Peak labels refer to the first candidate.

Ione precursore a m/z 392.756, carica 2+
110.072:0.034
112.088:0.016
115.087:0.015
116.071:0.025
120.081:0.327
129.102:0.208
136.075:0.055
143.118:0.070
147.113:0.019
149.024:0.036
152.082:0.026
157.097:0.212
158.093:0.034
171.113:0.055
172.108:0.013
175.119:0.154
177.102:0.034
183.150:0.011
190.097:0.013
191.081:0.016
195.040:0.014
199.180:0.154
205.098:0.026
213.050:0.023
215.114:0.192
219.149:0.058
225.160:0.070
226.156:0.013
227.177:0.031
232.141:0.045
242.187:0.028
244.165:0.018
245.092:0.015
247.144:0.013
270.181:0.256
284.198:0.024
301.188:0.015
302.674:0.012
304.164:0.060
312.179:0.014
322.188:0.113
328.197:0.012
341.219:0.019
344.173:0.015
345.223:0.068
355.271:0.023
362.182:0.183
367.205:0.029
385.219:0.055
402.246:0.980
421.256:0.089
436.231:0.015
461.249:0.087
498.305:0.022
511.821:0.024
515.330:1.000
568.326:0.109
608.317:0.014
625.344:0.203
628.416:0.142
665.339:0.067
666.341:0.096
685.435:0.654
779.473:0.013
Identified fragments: [(175.119, "y1+ +R"), (232.141, "y2+ +G"), (345.223, "y3+ +L"), (402.246, "y4+ +G"), (515.330, "y5+ +I"), (628.416, "y6+ +I"), (685.435, "y7+ +G"), (157.097, "b2+ +VG"), (270.181, "b3+ +I"), (158.093, "y1-NH3+"), (215.114, "y2-NH3+"), (328.197, "y3-NH3+"), (385.219, "y4-NH3+"), (498.305, "y5-NH3+"), (129.102, "a2+"), (242.187, "a3+"), (143.118, "internal-GI-CO"), (171.113, "internal-GI"), (199.180, "internal-II-CO"), (227.177, "internal-II"), (284.198, "internal-GII"), (341.219, "internal-GIIG"), (112.088, "immonium R-NH3")]
Hits: {"VGIIGLGR": "likely", "VGILGLGR": "long shot"}
Measured neutral mass: 783.497 Da

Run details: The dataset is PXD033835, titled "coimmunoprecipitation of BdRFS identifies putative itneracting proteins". Species sampled: Brachypodium distachyon. Digestion enzyme: trypsin. Note that the instrument was Q Exactive HF. Where isotope peaks gave a fragment's charge, it was converted to its singly charged m/z.